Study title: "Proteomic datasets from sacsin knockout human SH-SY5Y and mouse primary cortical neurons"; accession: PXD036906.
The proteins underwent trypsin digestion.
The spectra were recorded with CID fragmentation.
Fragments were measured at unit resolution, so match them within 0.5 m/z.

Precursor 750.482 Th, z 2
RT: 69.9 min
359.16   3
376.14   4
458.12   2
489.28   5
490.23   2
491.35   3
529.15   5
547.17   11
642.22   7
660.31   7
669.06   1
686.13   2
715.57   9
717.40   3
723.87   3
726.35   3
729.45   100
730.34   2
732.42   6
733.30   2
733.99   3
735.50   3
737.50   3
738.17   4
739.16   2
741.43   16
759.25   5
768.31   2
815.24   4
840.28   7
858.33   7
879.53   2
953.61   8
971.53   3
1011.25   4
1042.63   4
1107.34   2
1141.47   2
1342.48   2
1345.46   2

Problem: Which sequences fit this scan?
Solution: (tmt)-EVAIVVLGNK(tmt)
Chance of being right: 99%

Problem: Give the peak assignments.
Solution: y1 at 376.14, y3 at 547.17, y4 at 660.31, y5 at 759.25, y6 at 858.33, y7 at 971.53, y8 at 1042.63, y9 at 1141.47, b2 at 458.12, b7 at 953.61

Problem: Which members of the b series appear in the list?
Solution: b2 and b7.

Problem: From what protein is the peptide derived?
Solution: NF-kappa-B inhibitor-interacting Ras-like protein 1 (Nkiras1, Q8CEC5), residues 112 to 121.

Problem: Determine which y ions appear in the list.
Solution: y1, y3, y4, y5, y6, y7, y8 and y9.